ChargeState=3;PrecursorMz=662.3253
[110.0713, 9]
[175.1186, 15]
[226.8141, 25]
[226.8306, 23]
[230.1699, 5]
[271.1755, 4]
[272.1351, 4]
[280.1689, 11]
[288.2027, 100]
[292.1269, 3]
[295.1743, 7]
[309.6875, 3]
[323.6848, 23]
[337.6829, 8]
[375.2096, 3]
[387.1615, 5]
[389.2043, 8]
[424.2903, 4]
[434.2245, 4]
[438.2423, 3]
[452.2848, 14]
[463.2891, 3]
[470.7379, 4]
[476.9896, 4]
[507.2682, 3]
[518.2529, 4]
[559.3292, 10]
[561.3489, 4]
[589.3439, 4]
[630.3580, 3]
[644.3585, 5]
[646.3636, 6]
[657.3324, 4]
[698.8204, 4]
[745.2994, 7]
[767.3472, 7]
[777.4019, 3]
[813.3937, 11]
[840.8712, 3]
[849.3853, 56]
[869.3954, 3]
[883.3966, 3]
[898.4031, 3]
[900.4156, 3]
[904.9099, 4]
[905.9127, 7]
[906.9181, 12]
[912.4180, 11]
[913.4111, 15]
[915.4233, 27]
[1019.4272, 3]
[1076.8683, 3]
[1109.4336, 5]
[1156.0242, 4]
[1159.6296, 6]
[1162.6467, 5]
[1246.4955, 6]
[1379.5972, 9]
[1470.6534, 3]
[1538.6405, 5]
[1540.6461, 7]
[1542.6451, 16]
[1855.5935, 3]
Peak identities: 175.12: y1 +R | 288.20: y2 +I | 559.33: y4 +RD | 280.17: y4++ | 337.68: y5++ +D | 698.82: y11++ | 767.35: y12++ +H | 452.28: b1 +(+304.21)-F | 589.34: b2 +H | 295.17: b2++ | 646.36: b3 +G | 323.68: b3++ | 777.40: b4 +M | 389.20: b4++ | 470.74: b5++ +Y | 849.39: b11++ | 271.18: y2-NH3 | 657.33: y5-NH3 | 900.42: y7-NH3 | 1379.60: y11-NH3 | 840.87: b11-NH3++ | 424.29: a1 | 561.35: a2 | 272.14: int. DR | 292.13: int. YQ | 387.16: int. DDR | 110.07: Imm-H
Putative peptide: (+304.21)-FHGMYQQDDRDIR
P(correct): 0.99
Bond coverage: 9 of 12
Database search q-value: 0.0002
Order not fixed by the main ion series: Q6-D8, R10-D11

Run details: The protease here was trypsin. Acquisition was done on Orbitrap Fusion Lumos.